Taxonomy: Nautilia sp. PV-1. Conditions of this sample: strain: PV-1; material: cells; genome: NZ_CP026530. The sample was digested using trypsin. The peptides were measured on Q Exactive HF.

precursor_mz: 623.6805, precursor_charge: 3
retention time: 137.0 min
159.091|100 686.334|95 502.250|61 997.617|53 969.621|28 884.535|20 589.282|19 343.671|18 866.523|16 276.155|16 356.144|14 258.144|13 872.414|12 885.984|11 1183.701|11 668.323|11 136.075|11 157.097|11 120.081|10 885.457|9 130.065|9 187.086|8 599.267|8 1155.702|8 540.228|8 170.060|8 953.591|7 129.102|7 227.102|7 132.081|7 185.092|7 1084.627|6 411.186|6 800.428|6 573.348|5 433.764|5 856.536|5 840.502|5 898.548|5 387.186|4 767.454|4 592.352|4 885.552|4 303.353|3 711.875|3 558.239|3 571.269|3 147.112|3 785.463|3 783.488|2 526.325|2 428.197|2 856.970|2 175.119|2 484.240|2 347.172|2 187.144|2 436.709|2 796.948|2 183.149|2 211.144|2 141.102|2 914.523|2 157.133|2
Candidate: VGLFRPITLWPSPEEK (confidence 0.99)
Theoretical neutral mass: 1868.0196 Da; Bonds covered: 11 of 15; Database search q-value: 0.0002; Source protein: OorA subunit of 2-oxoglutarate:acceptor oxidoreductase (NAMH_1228, B9L5I3); Protein positions: 304-319; Precursor neutral mass: 1868.020 Da
Fragment ions:
159.091|100[imm. W] 686.334|95[y6] 502.250|61[y4] 997.617|53[b9] 969.621|28[a9] 884.535|20[b8] 589.282|19[y5] 343.671|18[y6²⁺] 866.523|16[b8-H2O] 276.155|16[y2] 356.144|14[PEE internal] 258.144|13[y2-H2O] 872.414|12[y7] 885.984|11[n/a] 1183.701|11[b10] 668.323|11[y6-H2O] 136.075|11[n/a] 157.097|11[b2] 120.081|10[imm. F] 885.457|9[n/a] 130.065|9[n/a] 187.086|8[n/a] 599.267|8[n/a] 1155.702|8[a10] 540.228|8[PSPEE internal] 170.060|8[n/a] 953.591|7[n/a] 129.102|7[a2] 227.102|7[PE internal] 132.081|7[n/a] 185.092|7[PS internal] 1084.627|6[n/a] 411.186|6[PSPE internal] 800.428|6[y13²⁺] 573.348|5[b5] 433.764|5[b8-H2O²⁺] 856.536|5[a8] 840.502|5[n/a] 898.548|5[n/a] 387.186|4[y3-H2O] 767.454|4[n/a] 592.352|4[b10²⁺] 885.552|4[n/a] 303.353|3[n/a] 711.875|3[n/a] 558.239|3[n/a] 571.269|3[y5-H2O] 147.112|3[y1] 785.463|3[n/a] 783.488|2[b7] 526.325|2[n/a] 428.197|2[y7-NH3²⁺] 856.970|2[y14²⁺] 175.119|2[n/a] 484.240|2[y4-H2O] 347.172|2[n/a] 187.144|2[n/a] 436.709|2[y7²⁺] 796.948|2[n/a] 183.149|2[PI-CO internal] 211.144|2[PI internal] 141.102|2[n/a] 914.523|2[n/a] 157.133|2[n/a]